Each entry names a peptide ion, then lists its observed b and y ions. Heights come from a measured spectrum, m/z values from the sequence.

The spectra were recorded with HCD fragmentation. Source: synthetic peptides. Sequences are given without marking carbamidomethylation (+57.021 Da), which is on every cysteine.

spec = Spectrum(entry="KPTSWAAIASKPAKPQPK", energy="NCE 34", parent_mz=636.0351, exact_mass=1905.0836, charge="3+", mass_to_charge=np.array([147.113,226.155,244.166,327.203,371.698,383.235,447.282,469.277,490.798,526.317,597.372,600.314,618.377,653.896,668.409,671.351,719.414,742.388,746.935,765.462,790.451,831.970,840.975,855.472,880.496,889.502,893.557,926.509,980.589,1013.541,1051.626,1141.636,1164.710,1235.747,1306.784]), intensity=np.array([211,298,614,88,18,281,18,509,18,53,88,53,53,53,88,158,35,333,35,1000,88,88,140,158,70,193,88,123,140,88,193,35,35,70,35]), assignment=["y1","b2","y2","b3","b7^2","y7^2","y8^2","y4","y9^2","y10^2","y5","b5","y12^2","y13^2","y6","b6","b14^2","b7","y14^2","y7","y15^2","b16^2","y16^2","b8","b17^2","y17^2","y8","b9","y9","b10","y10","b11","y11","y12","y13"])

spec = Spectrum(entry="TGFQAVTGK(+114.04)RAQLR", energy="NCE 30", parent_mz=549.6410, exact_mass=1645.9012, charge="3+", mass_to_charge=np.array([159.076,175.119,306.145,434.203,471.783,505.241,522.307,571.841,607.360,671.389,736.902,744.923,773.434]), intensity=np.array([70,30,50,30,50,20,220,360,1000,800,10,250,220]), assignment=["b2","y1","b3","b4","y7^2","b5","y8^2","y9^2","y10^2","y11^2","b13^2","y12^2","y13^2"])

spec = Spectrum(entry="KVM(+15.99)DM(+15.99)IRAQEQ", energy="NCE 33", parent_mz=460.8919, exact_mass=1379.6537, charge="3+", mass_to_charge=np.array([147.076,228.171,245.620,319.138,375.206,453.730,489.249,490.233,553.278,617.800,637.268,750.352,977.491]), intensity=np.array([575,85,11,53,64,192,170,245,851,1000,64,149,21]), assignment=["y1","b2","b4^2","b5^2","b3","b7^2","b8^2","b4","b9^2","b10^2","b5","b6","b8"])

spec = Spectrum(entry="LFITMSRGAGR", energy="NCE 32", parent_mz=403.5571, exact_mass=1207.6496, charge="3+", mass_to_charge=np.array([175.119,232.140,258.654,261.160,302.170,303.178,360.199,367.690,418.214,453.747,474.756,548.290,603.332,734.373,835.420]), intensity=np.array([220,10,10,130,20,10,90,70,390,10,1000,530,10,10,10]), assignment=["y1","y2","y5^2","b2","y6^2","y3","y4","y7^2","y8^2","b8^2","y9^2","y10^2","y6","y7","y8"])

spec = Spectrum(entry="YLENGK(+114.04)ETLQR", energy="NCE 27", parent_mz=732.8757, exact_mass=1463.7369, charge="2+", mass_to_charge=np.array([175.119,277.155,303.178,406.197,416.262,473.259,517.309,520.240,530.281,594.802,646.352,651.344,819.400,888.490,945.511,948.442,1059.554,1188.597,1290.632]), intensity=np.array([330,700,280,170,290,70,300,90,260,580,680,420,130,170,630,100,1000,950,90]), assignment=["y1","b2","y2","b3","y3","y7^2","y4","b4","y8^2","y9^2","y5","y10^2","b6","y6","y7","b7","y8","y9","b10"])

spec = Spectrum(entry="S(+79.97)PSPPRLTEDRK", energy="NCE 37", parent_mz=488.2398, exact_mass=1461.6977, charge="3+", mass_to_charge=np.array([147.113,152.111,265.058,303.214,418.241,459.262,507.788,556.315,599.831,648.357,761.415]), intensity=np.array([60,10,80,170,120,60,700,1000,330,170,90]), assignment=["y1","y2^2","b2","y2","y3","y7^2","y8^2","y9^2","y10^2","y11^2","y6"])